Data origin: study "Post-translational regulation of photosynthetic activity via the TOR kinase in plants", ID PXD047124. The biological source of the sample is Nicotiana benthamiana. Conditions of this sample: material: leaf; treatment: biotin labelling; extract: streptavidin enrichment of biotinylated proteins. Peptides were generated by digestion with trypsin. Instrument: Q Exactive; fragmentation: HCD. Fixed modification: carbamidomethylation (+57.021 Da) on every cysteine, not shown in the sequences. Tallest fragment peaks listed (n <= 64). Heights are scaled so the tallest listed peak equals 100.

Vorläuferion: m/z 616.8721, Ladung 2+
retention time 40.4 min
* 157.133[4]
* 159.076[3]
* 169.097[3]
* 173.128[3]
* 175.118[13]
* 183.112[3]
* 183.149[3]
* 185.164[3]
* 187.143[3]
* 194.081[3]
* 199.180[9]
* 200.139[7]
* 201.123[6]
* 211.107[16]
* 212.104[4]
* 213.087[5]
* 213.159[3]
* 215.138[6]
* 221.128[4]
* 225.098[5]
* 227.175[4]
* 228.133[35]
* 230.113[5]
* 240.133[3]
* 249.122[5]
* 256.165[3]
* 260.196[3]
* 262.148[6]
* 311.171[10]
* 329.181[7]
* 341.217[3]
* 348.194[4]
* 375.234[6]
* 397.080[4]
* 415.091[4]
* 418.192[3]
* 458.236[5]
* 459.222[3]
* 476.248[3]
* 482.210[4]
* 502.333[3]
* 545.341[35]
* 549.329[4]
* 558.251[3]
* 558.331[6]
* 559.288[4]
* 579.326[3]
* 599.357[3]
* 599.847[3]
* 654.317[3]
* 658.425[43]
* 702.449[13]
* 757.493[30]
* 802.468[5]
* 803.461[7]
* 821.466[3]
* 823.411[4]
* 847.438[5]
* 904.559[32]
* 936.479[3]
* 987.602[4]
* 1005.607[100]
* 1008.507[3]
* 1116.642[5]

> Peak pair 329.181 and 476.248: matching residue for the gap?
Between the peaks lies a gap of 147.067, matching phenylalanine (F), for which the residue mass is 147.068.

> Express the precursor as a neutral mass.
In daltons, 1231.730, from (m/z − 1.00728) × 2.

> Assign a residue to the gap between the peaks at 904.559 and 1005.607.
gap=101.048; residue=threonine (T); residue mass=101.048

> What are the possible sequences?
VQTFVLGLLSR - 99%

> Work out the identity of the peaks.
175.118 y(1) +R | 262.148 y(2) +S | 375.234 y(3) +L | 545.341 y(5) +GL | 658.425 y(6) +L | 757.493 y(7) +V | 904.559 y(8) +F | 1005.607 y(9) +T | 228.133 b(2) +VQ | 329.181 b(3) +T | 476.248 b(4) +F | 987.602 y(9)-18 | 1116.642 y(10)-17 | 558.331 y(10)-18(2+) | 211.107 b(2)-17 | 311.171 b(3)-18 | 458.236 b(4)-18 | 459.222 b(4)-17 | 200.139 a(2) | 173.128 int LS-28 | 183.112 int LS-18 | 185.164 int VL-28 | 199.180 int LL-28 | 201.123 int LS | 212.104 int QT-18 | 213.159 int VL | 221.128 int TF-28 | 227.175 int LL | 230.113 int QT | 249.122 int TF | 348.194 int TFV

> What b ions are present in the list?
b2, b3 and b4.

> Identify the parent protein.
Glycosyltransferases (LOC104220340, A0A1U7VWZ5, Nicotiana sylvestris), residues 59 to 69; number of other genes with the same peptide: 1.